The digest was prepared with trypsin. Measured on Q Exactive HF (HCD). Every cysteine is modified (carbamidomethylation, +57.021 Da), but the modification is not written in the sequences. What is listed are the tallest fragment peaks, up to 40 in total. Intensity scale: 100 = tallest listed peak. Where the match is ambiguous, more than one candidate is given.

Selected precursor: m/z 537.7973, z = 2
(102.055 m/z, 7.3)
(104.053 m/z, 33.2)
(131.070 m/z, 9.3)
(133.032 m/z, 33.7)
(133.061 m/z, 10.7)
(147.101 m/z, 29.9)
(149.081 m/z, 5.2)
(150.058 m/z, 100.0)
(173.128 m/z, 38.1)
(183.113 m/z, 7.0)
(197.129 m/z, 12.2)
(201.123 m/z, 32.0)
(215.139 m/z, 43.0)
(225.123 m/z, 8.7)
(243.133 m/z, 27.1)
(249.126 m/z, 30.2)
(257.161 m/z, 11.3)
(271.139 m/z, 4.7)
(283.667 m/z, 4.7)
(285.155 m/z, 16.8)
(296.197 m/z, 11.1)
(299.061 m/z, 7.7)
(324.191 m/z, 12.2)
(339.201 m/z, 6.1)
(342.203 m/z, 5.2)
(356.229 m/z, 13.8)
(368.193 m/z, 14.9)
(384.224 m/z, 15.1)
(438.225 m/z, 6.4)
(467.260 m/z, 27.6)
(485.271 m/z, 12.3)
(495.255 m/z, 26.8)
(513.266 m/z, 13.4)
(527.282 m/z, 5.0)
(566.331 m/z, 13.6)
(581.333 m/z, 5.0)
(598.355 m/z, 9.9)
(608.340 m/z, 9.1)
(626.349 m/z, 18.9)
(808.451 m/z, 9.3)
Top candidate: ELVGGGLVTVM, 99%
Molecular formula: C47H83N11O15S | Calculated monoisotopic mass: 1073.5791 Da | Order not fixed by the main ion series: E1-L2, V8-T9
Matched peaks: 150.058 -> y1; 249.126 -> y2; 243.133 -> b2; 342.203 -> b3; 513.266 -> b6; 626.349 -> b7; 225.123 -> b2-H2O; 324.191 -> b3-H2O; 495.255 -> b6-H2O; 608.340 -> b7-H2O; 808.451 -> b9-H2O; 102.055 -> a1; 215.139 -> a2; 485.271 -> a6; 598.355 -> a7; 173.128 -> int(VT-CO); 183.113 -> int(VT-H2O); 201.123 -> int(VT); 271.139 -> int(VGGG); 285.155 -> int(GGGL); 104.053 -> M immonium